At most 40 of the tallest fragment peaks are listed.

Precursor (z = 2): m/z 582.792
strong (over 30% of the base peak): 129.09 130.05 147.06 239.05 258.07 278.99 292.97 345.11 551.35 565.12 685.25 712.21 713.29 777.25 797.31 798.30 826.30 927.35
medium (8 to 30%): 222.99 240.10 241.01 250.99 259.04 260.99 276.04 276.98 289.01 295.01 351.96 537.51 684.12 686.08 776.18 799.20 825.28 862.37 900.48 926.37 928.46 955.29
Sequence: M(+15.99)REAASGGLEK (probable)
PTMs: oxidation on M1
Formula: C46H81N15O18S
Theoretical neutral mass: 1163.5605 Da
Backbone bonds with an ion: 2 of 10
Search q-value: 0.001
Observed mass: 1163.569 Da
Residues the ladder does not order: M1-G8, L9-E10
Interpreted peaks: 129.09 (y1-H2O); 147.06 (y1); 276.04 (y2 or a2); 776.18 (b8)

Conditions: Species in the dataset: Vibrio cholerae O1 biovar El Tor str. N16961 and Vibrio phage ICP1_2006_E. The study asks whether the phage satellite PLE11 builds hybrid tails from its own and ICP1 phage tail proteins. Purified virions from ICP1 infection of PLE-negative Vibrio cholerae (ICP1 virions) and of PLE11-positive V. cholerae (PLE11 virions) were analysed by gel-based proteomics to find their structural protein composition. The sample: strain: ICP1_2006_Dha_E deltaCRISPR deltacas2-3; material: purified ICP1 virions; genotype: PLE-negative host; treatment: infection with ICP1_2006_Dha_E deltaCRISPR deltacas2-3 at MOI 2.5. Digestion was done with trypsin. MS instrument: Orbitrap Fusion Lumos | fragmentation: HCD. MS2 resolution: low (0.5 m/z tolerance).